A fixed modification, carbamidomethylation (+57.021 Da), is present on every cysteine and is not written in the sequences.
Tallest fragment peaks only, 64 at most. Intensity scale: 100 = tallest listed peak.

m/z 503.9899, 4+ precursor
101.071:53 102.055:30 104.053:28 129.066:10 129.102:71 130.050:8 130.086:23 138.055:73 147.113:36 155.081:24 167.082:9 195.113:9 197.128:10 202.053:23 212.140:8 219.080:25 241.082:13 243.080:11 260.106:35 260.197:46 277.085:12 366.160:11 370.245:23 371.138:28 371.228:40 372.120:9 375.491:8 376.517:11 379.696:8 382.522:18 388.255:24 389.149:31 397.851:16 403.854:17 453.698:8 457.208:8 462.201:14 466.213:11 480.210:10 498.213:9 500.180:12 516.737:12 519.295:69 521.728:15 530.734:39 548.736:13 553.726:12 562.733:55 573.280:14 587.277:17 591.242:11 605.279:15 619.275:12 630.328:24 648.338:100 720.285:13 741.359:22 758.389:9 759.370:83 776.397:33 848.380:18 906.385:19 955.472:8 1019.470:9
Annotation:
mz,ion
147.113,y1 +K
260.197,y2 +L
388.255,y3 +Q
519.295,y4 +M
648.338,y5 +E
776.397,y6 +Q
219.080,b2 +AM[+15.9949]
462.201,b4 +KD
591.242,b5 +E
720.285,b6 +E
848.380,b7 +K
498.213,b8(2+) +M[+15.9949]
562.733,b9(2+) +E
375.491,b9(3+)
619.275,b10(2+) +L
129.102,y1-18
130.086,y1-17
370.245,y3-18
371.228,y3-17
630.328,y5-18
758.389,y6-18
759.370,y6-17
379.696,y6-18(2+)
155.081,b2-64
553.726,b9-18(2+)
260.106,internal-MQ
277.085,internal-M[+15.9949]E
371.138,internal-QEM-18
389.149,internal-QEM
101.071,imm(Q)
102.055,imm(E)
104.053,imm(M)
Candidates: {"AM[+15.9949]KDEEKM[+15.9949]ELQEMQLK": "50%", "AM[+15.9949]KDEEKM[+15.9949]EIQEMQLK": "50%"}
I/L variants: identical fragment masses.

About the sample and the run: The sample material stems from Homo sapiens. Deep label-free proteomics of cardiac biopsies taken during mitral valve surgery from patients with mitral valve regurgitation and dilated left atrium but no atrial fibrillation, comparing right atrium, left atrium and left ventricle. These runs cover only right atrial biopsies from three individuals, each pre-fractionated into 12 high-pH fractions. Sample conditions: material: right atrium biopsy; clinical group: mitral valve regurgitation; fraction: 8. The proteins had been digested by trypsin. Instrument and fragmentation method: Q Exactive, HCD.